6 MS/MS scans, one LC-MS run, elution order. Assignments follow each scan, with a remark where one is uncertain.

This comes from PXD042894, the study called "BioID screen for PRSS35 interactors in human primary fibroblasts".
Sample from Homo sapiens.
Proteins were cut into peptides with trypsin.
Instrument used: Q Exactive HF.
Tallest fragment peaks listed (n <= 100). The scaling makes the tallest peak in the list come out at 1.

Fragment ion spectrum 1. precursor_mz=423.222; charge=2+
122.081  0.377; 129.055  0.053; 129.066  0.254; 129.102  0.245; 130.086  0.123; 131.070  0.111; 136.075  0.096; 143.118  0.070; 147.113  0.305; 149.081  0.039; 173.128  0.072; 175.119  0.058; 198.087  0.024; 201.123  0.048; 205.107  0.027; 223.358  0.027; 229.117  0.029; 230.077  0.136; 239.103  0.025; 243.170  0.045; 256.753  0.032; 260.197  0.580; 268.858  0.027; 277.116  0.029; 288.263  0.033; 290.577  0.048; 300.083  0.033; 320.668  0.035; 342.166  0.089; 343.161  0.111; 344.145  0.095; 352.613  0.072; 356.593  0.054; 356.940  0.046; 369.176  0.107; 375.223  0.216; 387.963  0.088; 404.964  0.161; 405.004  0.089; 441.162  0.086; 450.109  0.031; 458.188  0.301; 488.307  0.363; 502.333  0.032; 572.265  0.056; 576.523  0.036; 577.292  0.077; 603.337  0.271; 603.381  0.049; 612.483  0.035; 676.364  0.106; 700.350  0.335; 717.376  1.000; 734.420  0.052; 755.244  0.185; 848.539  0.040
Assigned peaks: 129.066 = b2, 129.102 = y1-18, 130.086 = y1-17, 147.113 = y1, 201.123 = internal DL-28, 229.117 = internal DL, 230.077 = internal ND, 243.170 = y2-17, 260.197 = y2, 343.161 = internal NDL, 344.145 = internal DLD, 375.223 = y3, 458.188 = internal NDLD, 488.307 = y4, 603.337 = y5, 700.350 = y6-17, 717.376 = y6
Assignment: GANDLDIK, high

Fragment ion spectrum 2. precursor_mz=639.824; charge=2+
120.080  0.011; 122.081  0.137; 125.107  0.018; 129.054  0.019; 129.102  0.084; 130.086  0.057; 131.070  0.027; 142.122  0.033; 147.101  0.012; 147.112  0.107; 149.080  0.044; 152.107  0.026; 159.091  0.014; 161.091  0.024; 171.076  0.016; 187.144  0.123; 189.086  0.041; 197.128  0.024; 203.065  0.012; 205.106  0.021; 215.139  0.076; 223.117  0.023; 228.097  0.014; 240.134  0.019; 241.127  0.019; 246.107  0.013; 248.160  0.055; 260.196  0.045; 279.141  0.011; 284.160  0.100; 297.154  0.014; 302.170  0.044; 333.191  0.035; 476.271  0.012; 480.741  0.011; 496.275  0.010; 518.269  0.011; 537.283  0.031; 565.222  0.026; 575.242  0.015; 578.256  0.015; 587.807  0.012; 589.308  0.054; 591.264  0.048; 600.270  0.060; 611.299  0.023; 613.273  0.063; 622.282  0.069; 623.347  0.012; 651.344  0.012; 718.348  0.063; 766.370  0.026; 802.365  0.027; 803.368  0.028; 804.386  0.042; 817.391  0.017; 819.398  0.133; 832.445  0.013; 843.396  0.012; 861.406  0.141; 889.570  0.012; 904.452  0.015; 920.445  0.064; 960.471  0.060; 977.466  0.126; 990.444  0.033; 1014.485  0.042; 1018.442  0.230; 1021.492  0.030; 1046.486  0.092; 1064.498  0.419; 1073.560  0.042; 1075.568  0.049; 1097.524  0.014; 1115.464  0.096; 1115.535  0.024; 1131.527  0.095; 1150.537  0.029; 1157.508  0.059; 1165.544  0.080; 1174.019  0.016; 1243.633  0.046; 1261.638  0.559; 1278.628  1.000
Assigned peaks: 187.144 = a2, 197.128 = b2-18, 215.139 = b2, 284.160 = b3-18, 302.170 = b3, 977.466 = y8, 1046.486 = y9-18, 1064.498 = y9, 1165.544 = y10, 1278.628 = precursor
Assignment: LTSRSSQESQR, low; else SDQSRLDSELK with an M+1 precursor, very low
The evidence is split between these peptides.

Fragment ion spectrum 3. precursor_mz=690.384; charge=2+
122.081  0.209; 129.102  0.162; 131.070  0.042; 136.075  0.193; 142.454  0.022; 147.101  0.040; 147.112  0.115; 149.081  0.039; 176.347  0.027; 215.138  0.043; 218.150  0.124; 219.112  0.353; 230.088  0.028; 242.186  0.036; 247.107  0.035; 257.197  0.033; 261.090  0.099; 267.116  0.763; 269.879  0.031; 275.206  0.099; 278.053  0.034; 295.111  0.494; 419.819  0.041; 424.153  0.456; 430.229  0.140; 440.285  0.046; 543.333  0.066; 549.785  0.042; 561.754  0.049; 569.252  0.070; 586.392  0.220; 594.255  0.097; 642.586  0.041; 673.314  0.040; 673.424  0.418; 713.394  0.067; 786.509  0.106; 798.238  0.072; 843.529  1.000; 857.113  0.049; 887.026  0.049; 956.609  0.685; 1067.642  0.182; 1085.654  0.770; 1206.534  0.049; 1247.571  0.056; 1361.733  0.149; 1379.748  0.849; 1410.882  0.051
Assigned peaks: 129.102 = y1-18, 136.075 = imm Y, 147.112 = y1, 215.138 = internal TI, 242.186 = internal IK, 257.197 = y2-18, 261.090 = internal ME, 267.116 = a2, 275.206 = y2, 295.111 = b2, 424.153 = b3, 440.285 = internal PTIK, 543.333 = y10^2+, 586.392 = y5, 594.255 = b5, 673.424 = y6, 786.509 = y7, 843.529 = y8, 956.609 = y9, 1067.642 = y10-18, 1085.654 = y10
Assignment: YMELGISPTIKK, high

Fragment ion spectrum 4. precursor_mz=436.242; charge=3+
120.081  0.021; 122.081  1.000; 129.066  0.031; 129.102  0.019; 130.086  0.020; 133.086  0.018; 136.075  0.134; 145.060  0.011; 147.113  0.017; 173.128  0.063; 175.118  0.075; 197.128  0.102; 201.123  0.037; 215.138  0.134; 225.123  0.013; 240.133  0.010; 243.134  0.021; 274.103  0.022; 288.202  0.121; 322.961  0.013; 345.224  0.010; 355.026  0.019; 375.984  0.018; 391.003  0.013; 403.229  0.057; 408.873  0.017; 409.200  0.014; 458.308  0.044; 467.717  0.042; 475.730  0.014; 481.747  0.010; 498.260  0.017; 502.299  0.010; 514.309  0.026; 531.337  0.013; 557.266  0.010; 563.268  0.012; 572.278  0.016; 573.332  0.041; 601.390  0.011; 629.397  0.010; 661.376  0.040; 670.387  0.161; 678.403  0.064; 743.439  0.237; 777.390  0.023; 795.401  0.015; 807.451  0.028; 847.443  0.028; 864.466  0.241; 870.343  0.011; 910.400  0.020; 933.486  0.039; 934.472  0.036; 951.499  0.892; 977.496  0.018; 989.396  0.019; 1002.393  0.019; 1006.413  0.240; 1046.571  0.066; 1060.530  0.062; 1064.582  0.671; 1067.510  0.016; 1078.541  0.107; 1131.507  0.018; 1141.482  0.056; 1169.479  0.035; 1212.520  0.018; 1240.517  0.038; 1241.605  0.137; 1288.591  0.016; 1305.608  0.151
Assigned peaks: 129.102 = y1-18, 130.086 = y1-17, 136.075 = imm Y, 147.113 = y1, 215.138 = a2, 225.123 = b2-18, 243.134 = b2, 807.451 = y6, 933.486 = b7, 1046.571 = y8-18, 1064.582 = y8
Assignment: ELKEYRNNLK, fairly high

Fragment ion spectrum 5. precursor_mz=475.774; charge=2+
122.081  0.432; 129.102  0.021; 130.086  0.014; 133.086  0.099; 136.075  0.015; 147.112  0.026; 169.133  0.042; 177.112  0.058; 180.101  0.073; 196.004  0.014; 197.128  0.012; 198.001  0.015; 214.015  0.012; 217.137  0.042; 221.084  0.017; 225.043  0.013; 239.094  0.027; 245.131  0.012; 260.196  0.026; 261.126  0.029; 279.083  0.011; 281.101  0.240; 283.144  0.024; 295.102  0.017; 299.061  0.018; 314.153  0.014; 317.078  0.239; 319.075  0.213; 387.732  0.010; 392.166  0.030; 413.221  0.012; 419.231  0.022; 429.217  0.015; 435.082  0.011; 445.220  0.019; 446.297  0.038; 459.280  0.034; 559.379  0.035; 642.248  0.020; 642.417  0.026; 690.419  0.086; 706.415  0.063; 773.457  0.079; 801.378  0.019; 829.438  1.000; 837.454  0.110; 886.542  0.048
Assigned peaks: 129.102 = y1-18, 130.086 = y1-17, 147.112 = y1, 217.137 = a2, 245.131 = b2, 260.196 = y2, 392.166 = b3, 419.231 = y7^2+, 446.297 = y4, 559.379 = y5, 642.417 = y6-64, 706.415 = y6, 773.457 = y7-64, 837.454 = y7
Assignment: IMM(+15.99)LSVLK, medium; else IM(+15.99)MLSVLK, very low
The fragments leave the site open.

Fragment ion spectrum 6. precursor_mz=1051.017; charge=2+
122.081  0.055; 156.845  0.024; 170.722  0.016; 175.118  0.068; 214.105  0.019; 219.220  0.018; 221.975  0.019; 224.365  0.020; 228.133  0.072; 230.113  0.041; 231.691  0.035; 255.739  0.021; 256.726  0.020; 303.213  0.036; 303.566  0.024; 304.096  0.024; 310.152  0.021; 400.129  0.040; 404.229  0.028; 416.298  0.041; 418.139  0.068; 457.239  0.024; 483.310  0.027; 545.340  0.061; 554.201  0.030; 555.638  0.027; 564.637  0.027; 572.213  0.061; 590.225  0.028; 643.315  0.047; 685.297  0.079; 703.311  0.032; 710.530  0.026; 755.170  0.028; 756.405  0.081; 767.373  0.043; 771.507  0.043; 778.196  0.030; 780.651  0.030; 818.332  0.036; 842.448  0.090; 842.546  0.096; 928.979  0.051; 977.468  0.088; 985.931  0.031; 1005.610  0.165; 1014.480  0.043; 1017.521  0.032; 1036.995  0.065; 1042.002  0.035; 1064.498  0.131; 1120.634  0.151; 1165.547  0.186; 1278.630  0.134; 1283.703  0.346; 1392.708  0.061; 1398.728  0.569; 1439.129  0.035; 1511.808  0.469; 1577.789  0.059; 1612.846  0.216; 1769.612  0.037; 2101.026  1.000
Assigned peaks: 175.118 = y1, 303.213 = y2, 304.096 = internal MGD, 400.129 = b5-18, 416.298 = y3, 418.139 = b5, 545.340 = y4, 572.213 = b7-18, 590.225 = b7, 685.297 = b8-18, 703.311 = b8, 756.405 = y12^2+, 771.507 = y6, 818.332 = b9, 842.448 = y14^2+, 842.546 = y7, 1005.610 = y8, 1042.002 = precursor-18^2+, 1120.634 = y9, 1283.703 = y10, 1398.728 = y11, 1511.808 = y12, 1612.846 = y13, 2101.026 = precursor
Assignment: GGMGDATLDYDYALLELKR, high